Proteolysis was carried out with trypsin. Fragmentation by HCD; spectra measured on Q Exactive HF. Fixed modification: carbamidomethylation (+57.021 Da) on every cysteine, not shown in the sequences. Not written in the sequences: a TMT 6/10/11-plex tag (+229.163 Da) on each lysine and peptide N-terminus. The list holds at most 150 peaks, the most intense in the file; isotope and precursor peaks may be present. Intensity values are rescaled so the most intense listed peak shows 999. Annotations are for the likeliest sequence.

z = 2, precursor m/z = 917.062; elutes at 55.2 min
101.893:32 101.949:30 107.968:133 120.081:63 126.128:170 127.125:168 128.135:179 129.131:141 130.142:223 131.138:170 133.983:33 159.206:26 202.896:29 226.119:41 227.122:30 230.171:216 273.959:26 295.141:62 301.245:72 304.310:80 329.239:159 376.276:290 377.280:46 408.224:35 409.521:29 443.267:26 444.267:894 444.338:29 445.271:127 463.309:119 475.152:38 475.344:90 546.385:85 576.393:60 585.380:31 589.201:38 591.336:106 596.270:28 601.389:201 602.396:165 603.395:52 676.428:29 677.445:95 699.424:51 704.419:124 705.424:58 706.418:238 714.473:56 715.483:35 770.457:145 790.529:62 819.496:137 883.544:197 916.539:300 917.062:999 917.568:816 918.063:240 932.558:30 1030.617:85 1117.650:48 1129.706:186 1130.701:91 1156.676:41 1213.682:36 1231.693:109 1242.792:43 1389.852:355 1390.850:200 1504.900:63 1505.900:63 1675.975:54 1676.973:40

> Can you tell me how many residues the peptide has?
12 residues in total.

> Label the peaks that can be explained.
120.08 F immonium | 126.13 reporter | 127.13 reporter | 128.14 reporter | 129.13 reporter | 130.14 reporter | 131.14 reporter | 230.17 intact tag | 301.25 a1 | 329.24 b1 | 376.28 y1 | 377.28 y1 13C | 444.27 b2 | 445.27 b2 13C | 463.31 y2 | 576.39 y3 | 591.34 b3 | 676.43 a4 | 677.45 y4 | 704.42 b4 | 705.42 b4 13C | 790.53 y5 | 917.06 precursor(2+) | 917.57 precursor(2+) 13C | 918.06 precursor(2+) 13C2 | 1129.71 y8 | 1130.70 y8 13C | 1156.68 b8 | 1242.79 y9 | 1389.85 y10 | 1390.85 y10 13C | 1504.90 y11 | 1505.90 y11 13C

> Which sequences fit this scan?
VN(deam)FLPEIITLSK
Assignment confidence: near certain, 99%

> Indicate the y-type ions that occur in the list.
y1, y2, y3, y4, y5, y8, y9, y10 and y11.

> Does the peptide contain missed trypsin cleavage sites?
The peptide contains none.